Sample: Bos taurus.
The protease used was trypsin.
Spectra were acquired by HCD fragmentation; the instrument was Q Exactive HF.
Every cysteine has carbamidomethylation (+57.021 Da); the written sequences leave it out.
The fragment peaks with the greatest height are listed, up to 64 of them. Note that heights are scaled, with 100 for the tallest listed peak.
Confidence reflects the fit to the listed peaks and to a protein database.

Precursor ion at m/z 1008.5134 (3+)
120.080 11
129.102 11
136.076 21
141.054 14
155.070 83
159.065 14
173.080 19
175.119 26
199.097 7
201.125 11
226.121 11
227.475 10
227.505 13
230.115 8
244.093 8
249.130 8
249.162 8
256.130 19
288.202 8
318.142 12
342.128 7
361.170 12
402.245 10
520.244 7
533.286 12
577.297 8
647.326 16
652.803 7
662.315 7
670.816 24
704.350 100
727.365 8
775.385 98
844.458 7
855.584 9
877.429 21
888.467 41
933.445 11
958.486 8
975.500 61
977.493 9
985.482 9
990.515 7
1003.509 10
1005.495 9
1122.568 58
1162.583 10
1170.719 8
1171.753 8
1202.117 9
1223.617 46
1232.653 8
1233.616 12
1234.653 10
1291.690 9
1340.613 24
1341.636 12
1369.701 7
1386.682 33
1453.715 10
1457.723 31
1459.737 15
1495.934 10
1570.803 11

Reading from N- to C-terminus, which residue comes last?
Arginine, i.e. R.

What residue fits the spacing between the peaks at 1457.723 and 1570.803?
The two peaks differ by 113.080; this matches leucine or isoleucine (L/I), residue mass 113.084.

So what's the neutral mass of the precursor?
The m/z less the proton mass (1.00728), all multiplied by 3, is 3022.518 Da.

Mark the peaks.
704.350 -> y6, 775.385 -> y7, 975.500 -> y9, 1122.568 -> y10, 1223.617 -> y11, 888.467 -> y8, 1386.682 -> y12, 1457.723 -> y13, 175.119 -> y1, 136.076 -> Y immonium, 877.429 -> b9, 256.130 -> b3-H2O, 647.326 -> y5, 1459.737 -> y27-H2O^2, 533.286 -> y4, 361.170 -> b4, 1570.803 -> y14, 120.080 -> F immonium, 201.125 -> int(SL), 1453.715 -> b14, 402.245 -> y3, 230.115 -> int(TQ), 288.202 -> y2

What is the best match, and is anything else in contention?
SSVSSTTNLYTQALLAYTFSLAGNMNIR - near certain

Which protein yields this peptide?
Alpha-2-macroglobulin like 1 (A2ML1, F1MB32), residues 1130 to 1157.

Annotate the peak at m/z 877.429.
The m/z 877.429 peak is b9, meaning the first 9 residues (SSVSSTTNL), charge 1+.

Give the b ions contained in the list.
b4, b9 and b14.

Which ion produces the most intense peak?
The annotation at m/z 704.350 is y6, which stands for the last 6 residues (GNMNIR), charge 1+.